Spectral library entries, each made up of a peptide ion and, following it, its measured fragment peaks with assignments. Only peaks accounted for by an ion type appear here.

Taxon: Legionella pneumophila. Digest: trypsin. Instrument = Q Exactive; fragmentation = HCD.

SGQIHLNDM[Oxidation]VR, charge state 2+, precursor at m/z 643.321
#1 [101.072, 60] (Imm-Q)
#2 [110.072, 32] (Imm-H)
#3 [145.061, 16] (b2)
#4 [175.119, 19] (y1)
#5 [251.151, 17] (int IH)
#6 [273.120, 88] (b3)
#7 [357.225, 16] (y3-CH4SO)
#8 [386.204, 14] (b4)
#9 [418.723, 27] (y7-CH4SO(2+))
#10 [421.223, 17] (y3)
#11 [450.722, 58] (y7(2+))
#12 [495.268, 22] (a5)
#13 [507.265, 16] (y8(2+))
#14 [523.263, 37] (b5)
#15 [586.295, 29] (y5-CH4SO)
#16 [611.322, 100] (parent-CH4SO(2+))
#17 [634.810, 12] (parent-NH3(2+))
#18 [636.348, 20] (b6)
#19 [650.294, 43] (y5)
#20 [699.380, 47] (y6-CH4SO)
#21 [763.378, 59] (y6)
#22 [836.439, 71] (y7-CH4SO)
#23 [865.418, 12] (b8)
#24 [900.438, 67] (y7)
#25 [949.524, 16] (y8-CH4SO)
#26 [1013.521, 13] (y8)
Match confidence: 99%

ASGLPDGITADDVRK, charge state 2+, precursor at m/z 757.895
#1 [129.102, 5] (y1-H2O)
#2 [198.087, 48] (b3-H2O)
#3 [213.087, 7] (int PD)
#4 [216.098, 32] (b3)
#5 [270.108, 9] (int PDG)
#6 [301.187, 61] (a4)
#7 [311.171, 5] (b4-H2O)
#8 [329.182, 16] (b4)
#9 [355.197, 11] (int SGLP)
#10 [383.192, 12] (int GLPD)
#11 [402.282, 30] (y3)
#12 [487.767, 8] (y9(2+))
#13 [517.309, 10] (y4)
#14 [584.801, 7] (y11-H2O(2+))
#15 [593.807, 70] (y11(2+))
#16 [632.337, 6] (y5)
#17 [703.373, 10] (y6)
#18 [804.421, 39] (y7)
#19 [917.505, 5] (y8)
#20 [974.526, 26] (y9)
#21 [1089.554, 10] (y10)
#22 [1168.595, 6] (y11-H2O)
#23 [1186.606, 100] (y11)
Match confidence: 99%